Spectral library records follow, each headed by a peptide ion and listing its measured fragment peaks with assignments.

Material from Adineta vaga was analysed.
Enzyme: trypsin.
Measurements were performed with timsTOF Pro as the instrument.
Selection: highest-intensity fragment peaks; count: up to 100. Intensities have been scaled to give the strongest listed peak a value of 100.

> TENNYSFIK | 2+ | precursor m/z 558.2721
203.106,5 <a2>
225.100,3
313.120,3
327.133,3 <b3-H2O>
345.141,5 <b3>
347.133,6
365.146,3 <int NYS>
392.160,3 <int NNY>
393.157,4
398.185,3
407.267,12 <y3>
412.180,4
417.159,5
426.201,4
427.119,4
433.275,4
444.149,3
447.714,5
459.153,3
460.188,4
461.180,5
461.253,7
462.162,3
470.239,4
477.183,3
479.191,6 <int NNYS>
488.285,6
494.203,10
494.300,28 <y4>
503.183,3
504.212,3
510.165,4
519.230,3
532.249,3
538.153,4
545.216,3
549.266,3 <prec-H2O 2+>
556.171,4
560.276,3
565.200,3
571.207,5
572.275,3
574.336,5
587.201,4
590.212,11
601.366,4
608.247,24
622.245,3 <b5>
625.338,4
657.221,7
657.362,51 <y5>
658.293,8
664.335,4
667.343,5
677.285,3
697.368,3
702.397,9
703.367,7
711.347,6
712.452,4
721.307,5
730.425,6
737.356,3
739.337,5
749.365,4
753.381,8
771.404,37 <y6>
773.434,6
781.390,5
782.360,3
785.304,3
823.399,4
830.456,4
838.338,6 <b7-H2O>
850.404,6
855.348,4
859.436,4
863.394,5
863.417,5
868.420,31 <y7-NH3>
885.449,100 <y7>
890.500,5
896.414,9
951.444,3
958.511,3
960.424,4
962.425,5
979.458,4
996.460,13
1014.497,19 <y8>
1025.458,13
1065.575,4
1098.513,6
1115.625,7
1624.752,5
1770.816,4
2227.347,8
2794.860,16
3352.863,12
5000.000,6
Probability: 99%

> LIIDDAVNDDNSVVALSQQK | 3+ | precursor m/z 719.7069
227.175,5 <b2>
275.172,2 <y2>
302.098,3 <int DDA>
340.261,3 <b3>
344.145,4 <int IDD>
345.106,2 <int NDD>
385.222,5 <y3-H2O>
386.204,5 <y3-NH3>
399.219,3
401.167,5 <int DDAV>
403.231,5 <y3>
414.128,2
415.182,8 <int IDDA>
455.289,4 <b4>
457.231,2 <int IIDD>
459.147,3 <int NDDN>
473.236,3 <y4-NH3>
486.258,2
490.262,34 <y4>
500.269,2
505.142,2
514.252,7
515.210,3
521.211,2
528.169,4
528.267,10
546.181,4
552.304,2 <b5-H2O>
570.315,7 <b5>
582.216,2
585.339,3 <y5-H2O>
586.321,2 <y5-NH3>
594.315,2
599.239,2
600.227,3
603.348,36 <y5>
613.356,2 <a6>
623.345,3 <b6-H2O>
627.234,4
627.336,12
628.298,2
629.242,4
641.350,13 <b6>
645.248,3
647.387,3
656.359,6
674.384,85 <y6>
684.335,3
709.286,2
712.420,2 <a7>
726.290,3
740.420,15 <b7>
743.314,4
755.427,7
773.452,100 <y7>
783.439,2
813.302,2
854.465,5 <b8>
858.351,4
872.521,14 <y8>
910.298,2
928.328,3
941.538,3 <y9-H2O>
946.350,4
955.509,5
959.550,10 <y9>
969.490,4 <b9>
972.393,2
1041.409,8
1059.423,9
1068.595,6
1073.597,5 <y10>
1084.514,6 <b10>
1140.471,2
1170.567,2 <a11>
1181.676,4
1198.557,3 <b11>
1222.557,3
1238.586,2
1249.560,4
1249.566,3
1267.581,23 <b12-H2O>
1285.592,18 <b12>
1287.624,2
1384.662,2 <b13>
1398.672,2
1417.693,2 <y13>
1438.851,2
1439.724,8
1482.727,3
1572.856,2
1687.877,2
1847.915,3
1877.903,3
1913.913,3 <y18-NH3>
1961.958,4
3595.640,2
4358.582,9
4592.195,2
5000.000,57
Probability: 99%

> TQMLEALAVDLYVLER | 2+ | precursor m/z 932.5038
314.171,5 <int LEA>
327.249,5
333.158,6 <a3>
348.171,6
361.152,20 <b3>
373.192,4 <int QML>
374.176,9 <int MLE>
375.193,3
385.244,5
387.171,4
392.181,9 <int DLY>
423.160,4
427.201,4
432.251,4
439.201,4
446.250,4
453.274,3
456.235,4 <b4-H2O>
457.212,4 <b4-NH3>
485.211,11
485.233,3
486.226,5
492.253,4
516.318,8 <y4>
517.284,3
527.283,3
534.241,5
535.250,9
541.263,6
542.297,4
550.238,4
557.247,5
558.267,3
561.228,10
570.307,5
585.276,4 <b5-H2O>
599.295,5
600.325,4
601.368,8
602.291,6
603.279,20 <b5>
606.277,6
616.314,7
617.248,6
628.333,5
629.301,11
633.292,6
639.288,3
647.326,4
656.289,3
656.308,28 <b6-H2O>
659.349,5
672.302,5
674.318,31 <b6>
695.877,5 <y12 2+>
696.400,7
711.381,3
712.371,4
715.420,5
717.331,6
734.378,4
740.303,4
745.355,11
745.381,3
748.408,4
752.334,4
763.457,6
769.396,13 <b7-H2O>
775.903,4
787.404,21 <b7>
788.451,5
789.418,4
792.465,21 <y6>
816.461,4
831.406,8
836.898,5
858.442,12 <b8>
866.421,4
890.465,4 <y7-NH3>
901.474,6
907.491,30 <y7>
924.482,5
957.512,6 <b9>
958.518,7
1006.556,20 <y8>
1007.656,3
1054.514,4 <b10-H2O>
1077.593,100 <y9>
1078.556,6
1079.641,5
1086.607,10
1190.683,31 <y10>
1191.729,5
1261.716,30 <y11>
1325.885,6
1329.690,3
1390.770,28 <y12>
1482.766,4
1503.849,9 <y13>
1634.887,10 <y14>
Probability: 99%